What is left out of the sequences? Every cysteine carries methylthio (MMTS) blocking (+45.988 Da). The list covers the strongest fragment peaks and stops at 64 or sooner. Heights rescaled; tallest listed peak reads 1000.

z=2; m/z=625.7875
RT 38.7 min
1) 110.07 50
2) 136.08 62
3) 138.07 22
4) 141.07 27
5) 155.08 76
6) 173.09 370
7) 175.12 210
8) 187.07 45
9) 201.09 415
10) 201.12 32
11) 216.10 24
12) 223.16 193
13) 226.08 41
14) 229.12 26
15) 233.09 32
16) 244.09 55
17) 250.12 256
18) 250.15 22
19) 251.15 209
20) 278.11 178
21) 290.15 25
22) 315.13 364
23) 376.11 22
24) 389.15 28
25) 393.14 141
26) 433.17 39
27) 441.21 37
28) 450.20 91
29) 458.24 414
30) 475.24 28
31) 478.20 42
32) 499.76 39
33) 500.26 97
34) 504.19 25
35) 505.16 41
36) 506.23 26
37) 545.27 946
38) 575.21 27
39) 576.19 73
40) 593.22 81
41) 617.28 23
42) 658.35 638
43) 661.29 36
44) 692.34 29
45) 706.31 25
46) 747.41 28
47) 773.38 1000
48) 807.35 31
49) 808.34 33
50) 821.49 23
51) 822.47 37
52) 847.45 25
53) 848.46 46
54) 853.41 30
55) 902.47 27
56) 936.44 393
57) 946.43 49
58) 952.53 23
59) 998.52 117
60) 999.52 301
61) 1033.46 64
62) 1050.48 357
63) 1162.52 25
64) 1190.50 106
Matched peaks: 175.12 = y1 +R | 290.15 = y2 +D | 458.24 = y4 +PA | 545.27 = y5 +S | 658.35 = y6 +I | 773.38 = y7 +D | 936.44 = y8 +Y | 1050.48 = y9 +N | 201.09 = b2 +AE | 315.13 = b3 +N | 593.22 = b5 +YD | 706.31 = b6 +I | 441.21 = y4-NH3 | 1033.46 = y9-NH3 | 575.21 = b5-H2O | 576.19 = b5-NH3 | 173.09 = a2 | 187.07 = internal AD | 201.12 = internal IS | 216.10 = internal EN-CO | 226.08 = internal EN-H2O | 229.12 = internal DI | 244.09 = internal EN | 250.12 = internal NY-CO | 278.11 = internal NY | 393.14 = internal NYD | 136.08 = Y immonium
Likeliest peptide: AENYDISPADR, 99%
Mods: none; Chemical formula: C52H79N15O21; Theoretical neutral mass: 1249.5575 Da; Mass error: +2.4 ppm; Intensity explained: 75%; Backbone bonds with an ion: 8 of 10; Protein match: Ubiquitin-like modifier-activating enzyme 1 (Uba1, Q5U300); Species: Rattus norvegicus; Order taken from the database: A1-E2, P8-A9

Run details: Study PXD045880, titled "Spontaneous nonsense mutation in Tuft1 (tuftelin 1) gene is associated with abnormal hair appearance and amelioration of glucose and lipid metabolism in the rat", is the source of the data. Source species: Rattus norvegicus. Sample details: strain: BXH6 recombinant inbred; material: liver; genotype: Tuft1 nonsense mutant. Proteins were digested with trypsin. Peptides were fragmented with HCD and the spectra were recorded on Orbitrap Exploris 480.